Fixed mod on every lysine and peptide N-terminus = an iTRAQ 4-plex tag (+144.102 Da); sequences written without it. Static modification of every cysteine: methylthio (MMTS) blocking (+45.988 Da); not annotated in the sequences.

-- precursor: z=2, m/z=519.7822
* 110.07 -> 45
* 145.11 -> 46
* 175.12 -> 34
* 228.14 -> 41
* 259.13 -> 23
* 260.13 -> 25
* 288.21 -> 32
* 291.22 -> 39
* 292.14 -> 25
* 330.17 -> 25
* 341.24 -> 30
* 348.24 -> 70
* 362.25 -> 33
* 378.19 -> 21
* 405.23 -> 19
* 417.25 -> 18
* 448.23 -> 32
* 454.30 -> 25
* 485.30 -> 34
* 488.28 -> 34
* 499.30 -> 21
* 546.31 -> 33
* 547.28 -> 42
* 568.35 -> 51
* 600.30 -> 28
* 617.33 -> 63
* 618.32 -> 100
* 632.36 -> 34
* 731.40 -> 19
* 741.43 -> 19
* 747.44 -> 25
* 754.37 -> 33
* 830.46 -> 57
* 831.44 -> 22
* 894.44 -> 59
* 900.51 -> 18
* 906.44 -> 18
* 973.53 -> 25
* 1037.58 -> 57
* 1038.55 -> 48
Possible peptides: {"M[+15.9949]SALMGIR": "highly likely"}
Chemical formula: C40[13C]3H79N12[15N]O12S2
Theoretical neutral mass: 1037.5484 Da
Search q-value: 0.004
Precursor neutral mass: 1037.550 Da
Order not shown by the fragments: S2-I7
Peak identities:
* 110.07 -> 45 <n/a>
* 145.11 -> 46 <n/a>
* 175.12 -> 34 <y1>
* 228.14 -> 41 <n/a>
* 259.13 -> 23 <n/a>
* 260.13 -> 25 <n/a>
* 288.21 -> 32 <n/a>
* 291.22 -> 39 <n/a>
* 292.14 -> 25 <b1>
* 330.17 -> 25 <n/a>
* 341.24 -> 30 <n/a>
* 348.24 -> 70 <n/a>
* 362.25 -> 33 <n/a>
* 378.19 -> 21 <n/a>
* 405.23 -> 19 <n/a>
* 417.25 -> 18 <n/a>
* 448.23 -> 32 <n/a>
* 454.30 -> 25 <n/a>
* 485.30 -> 34 <n/a>
* 488.28 -> 34 <n/a>
* 499.30 -> 21 <b4-CH4SO>
* 546.31 -> 33 <n/a>
* 547.28 -> 42 <n/a>
* 568.35 -> 51 <n/a>
* 600.30 -> 28 <n/a>
* 617.33 -> 63 <n/a>
* 618.32 -> 100 <n/a>
* 632.36 -> 34 <n/a>
* 731.40 -> 19 <n/a>
* 741.43 -> 19 <n/a>
* 747.44 -> 25 <n/a>
* 754.37 -> 33 <n/a>
* 830.46 -> 57 <n/a>
* 831.44 -> 22 <n/a>
* 894.44 -> 59 <n/a>
* 900.51 -> 18 <n/a>
* 906.44 -> 18 <n/a>
* 973.53 -> 25 <n/a>
* 1037.58 -> 57 <n/a>
* 1038.55 -> 48 <n/a>

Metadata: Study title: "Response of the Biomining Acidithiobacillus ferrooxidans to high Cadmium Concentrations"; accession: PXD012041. Sample source (organism): Acidithiobacillus ferrooxidans ATCC 53993. The sample: strain: ATCC 53993; material: cells; itraq mix: control (114), adapted to 100 mM CdSO4 (115), 60 min shock in 75 mM CdSO4 (116). Digestion enzyme: trypsin. The instrument in this experiment was TripleTOF 5600.